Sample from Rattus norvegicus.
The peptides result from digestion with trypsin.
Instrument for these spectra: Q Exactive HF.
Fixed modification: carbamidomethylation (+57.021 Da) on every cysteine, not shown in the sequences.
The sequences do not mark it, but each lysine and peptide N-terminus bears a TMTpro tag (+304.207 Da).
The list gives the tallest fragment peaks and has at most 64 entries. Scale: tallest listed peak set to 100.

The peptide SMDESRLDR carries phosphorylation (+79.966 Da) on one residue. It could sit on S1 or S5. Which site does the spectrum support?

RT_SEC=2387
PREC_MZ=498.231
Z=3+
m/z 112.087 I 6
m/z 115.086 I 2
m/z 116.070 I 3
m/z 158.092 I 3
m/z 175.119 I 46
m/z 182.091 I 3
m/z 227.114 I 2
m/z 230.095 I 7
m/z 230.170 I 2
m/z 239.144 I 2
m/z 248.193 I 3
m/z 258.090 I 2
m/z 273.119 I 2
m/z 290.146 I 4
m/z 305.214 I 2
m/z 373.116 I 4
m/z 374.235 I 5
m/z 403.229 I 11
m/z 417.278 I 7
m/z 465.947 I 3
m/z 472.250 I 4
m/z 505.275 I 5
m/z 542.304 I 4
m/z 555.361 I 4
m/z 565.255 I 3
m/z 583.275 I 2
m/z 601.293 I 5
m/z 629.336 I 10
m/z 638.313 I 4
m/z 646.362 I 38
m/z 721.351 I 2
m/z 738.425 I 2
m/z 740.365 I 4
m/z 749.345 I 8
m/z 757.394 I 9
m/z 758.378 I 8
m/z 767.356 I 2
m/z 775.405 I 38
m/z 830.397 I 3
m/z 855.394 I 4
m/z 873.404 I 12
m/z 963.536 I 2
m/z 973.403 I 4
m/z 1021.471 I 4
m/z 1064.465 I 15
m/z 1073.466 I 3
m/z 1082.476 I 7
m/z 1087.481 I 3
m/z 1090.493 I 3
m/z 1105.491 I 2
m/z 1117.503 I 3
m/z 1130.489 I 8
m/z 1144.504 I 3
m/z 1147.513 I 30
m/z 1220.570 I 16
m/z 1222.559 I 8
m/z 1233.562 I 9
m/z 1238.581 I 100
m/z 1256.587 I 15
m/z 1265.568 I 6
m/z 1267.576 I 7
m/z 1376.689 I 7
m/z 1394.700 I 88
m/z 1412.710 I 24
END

The modification resides on S1; written in full, S[+79.9663]MDESRLDR. y5 at 646.362, y6 at 775.405 and y8 at 1021.471 can be matched with the modification on S1, but not with it on S5.

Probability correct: 99%
Identified fragments:
175.12,y1
775.41,y6
646.36,y5
873.40,y7-NH3
403.23,y3
629.34,y5-NH3
757.39,y6-H2O
749.35,b4-H3PO4
758.38,y6-NH3
112.09,imm. R-NH3
505.28,b2-H3PO4
472.25,internal SRLD
1021.47,y8
542.30,y4-NH3
290.15,y2
158.09,y1-NH3
273.12,y2-NH3
305.21,cleaved tag